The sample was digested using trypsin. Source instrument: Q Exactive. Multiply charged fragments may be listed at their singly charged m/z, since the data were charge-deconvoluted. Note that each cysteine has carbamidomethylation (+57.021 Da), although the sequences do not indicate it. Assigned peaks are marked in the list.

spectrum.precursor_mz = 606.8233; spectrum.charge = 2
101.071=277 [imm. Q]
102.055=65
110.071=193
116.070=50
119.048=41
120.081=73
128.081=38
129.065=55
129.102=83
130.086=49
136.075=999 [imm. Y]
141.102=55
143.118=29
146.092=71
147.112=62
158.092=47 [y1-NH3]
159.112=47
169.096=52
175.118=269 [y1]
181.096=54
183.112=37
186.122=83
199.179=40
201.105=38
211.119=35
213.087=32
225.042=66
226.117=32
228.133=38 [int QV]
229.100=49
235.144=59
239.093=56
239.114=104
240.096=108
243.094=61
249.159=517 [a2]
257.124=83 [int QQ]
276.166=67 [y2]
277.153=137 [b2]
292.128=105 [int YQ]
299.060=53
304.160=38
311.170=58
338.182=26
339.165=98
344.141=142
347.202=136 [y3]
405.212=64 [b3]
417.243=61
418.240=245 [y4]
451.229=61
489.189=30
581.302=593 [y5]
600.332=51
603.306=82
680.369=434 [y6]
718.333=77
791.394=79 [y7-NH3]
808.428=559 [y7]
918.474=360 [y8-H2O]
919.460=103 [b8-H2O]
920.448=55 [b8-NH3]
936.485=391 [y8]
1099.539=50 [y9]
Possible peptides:
  LYQQVYAATR - confident
Mods: none; Elemental formula: C55H85N15O16; Calculated mass: 1211.6299 Da; Precursor error: +1.8 ppm; Intensity explained: 68%; Backbone bonds with an ion: 9 of 9; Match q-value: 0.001; Measured neutral mass: 1211.632 Da; Stretches of unproven order: none